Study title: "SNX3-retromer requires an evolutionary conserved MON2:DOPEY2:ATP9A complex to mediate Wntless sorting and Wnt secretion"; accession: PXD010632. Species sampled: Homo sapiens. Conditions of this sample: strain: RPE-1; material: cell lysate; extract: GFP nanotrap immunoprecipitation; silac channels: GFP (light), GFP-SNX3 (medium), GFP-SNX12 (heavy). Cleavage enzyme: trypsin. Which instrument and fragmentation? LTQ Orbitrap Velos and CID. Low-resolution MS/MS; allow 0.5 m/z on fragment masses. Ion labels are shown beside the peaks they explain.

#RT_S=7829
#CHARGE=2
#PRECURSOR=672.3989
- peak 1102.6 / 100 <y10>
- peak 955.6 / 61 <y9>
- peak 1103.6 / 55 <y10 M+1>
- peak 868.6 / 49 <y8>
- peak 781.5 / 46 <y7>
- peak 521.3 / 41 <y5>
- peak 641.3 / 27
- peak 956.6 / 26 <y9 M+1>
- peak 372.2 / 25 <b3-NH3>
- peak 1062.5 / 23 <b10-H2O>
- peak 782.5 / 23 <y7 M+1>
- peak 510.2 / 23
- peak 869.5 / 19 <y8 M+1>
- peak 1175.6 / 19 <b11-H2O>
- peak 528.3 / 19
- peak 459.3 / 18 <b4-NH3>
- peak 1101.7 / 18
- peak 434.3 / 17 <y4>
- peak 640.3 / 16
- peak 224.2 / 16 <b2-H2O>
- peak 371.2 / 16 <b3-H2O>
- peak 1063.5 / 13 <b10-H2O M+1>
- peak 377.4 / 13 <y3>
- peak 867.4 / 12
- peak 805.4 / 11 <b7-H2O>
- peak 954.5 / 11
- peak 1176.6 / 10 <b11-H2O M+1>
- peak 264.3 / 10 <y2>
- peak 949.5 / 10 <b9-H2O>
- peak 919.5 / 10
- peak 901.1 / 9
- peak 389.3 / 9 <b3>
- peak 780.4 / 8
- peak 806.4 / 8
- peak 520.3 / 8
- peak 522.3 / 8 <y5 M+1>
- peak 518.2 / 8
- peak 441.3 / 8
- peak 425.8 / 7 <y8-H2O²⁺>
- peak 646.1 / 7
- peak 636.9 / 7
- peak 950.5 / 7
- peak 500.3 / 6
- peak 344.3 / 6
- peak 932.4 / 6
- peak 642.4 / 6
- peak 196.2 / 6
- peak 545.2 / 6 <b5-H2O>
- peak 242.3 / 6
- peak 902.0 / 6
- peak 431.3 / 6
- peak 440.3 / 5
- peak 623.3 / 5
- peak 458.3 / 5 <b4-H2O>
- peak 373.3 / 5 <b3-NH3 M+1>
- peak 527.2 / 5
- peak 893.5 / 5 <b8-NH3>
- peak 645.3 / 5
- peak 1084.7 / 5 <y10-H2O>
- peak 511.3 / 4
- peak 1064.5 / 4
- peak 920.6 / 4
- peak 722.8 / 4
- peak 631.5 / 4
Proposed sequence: QLFSSLFSGILK[Label:2H(4)]
Confidence: confident
Formula: C64H98[2H]4N14O17
Monoisotopic mass: 1342.7798 Da
Error: +2.5 ppm
Matched intensity: 70%
Source protein: DNA-dependent protein kinase catalytic subunit (PRKDC, P78527)
Location: 2807-2818
Species: Homo sapiens
Measured neutral mass: 1342.783 Da
Residues the ladder does not order: Q1-L2, L6-F7, L11-K12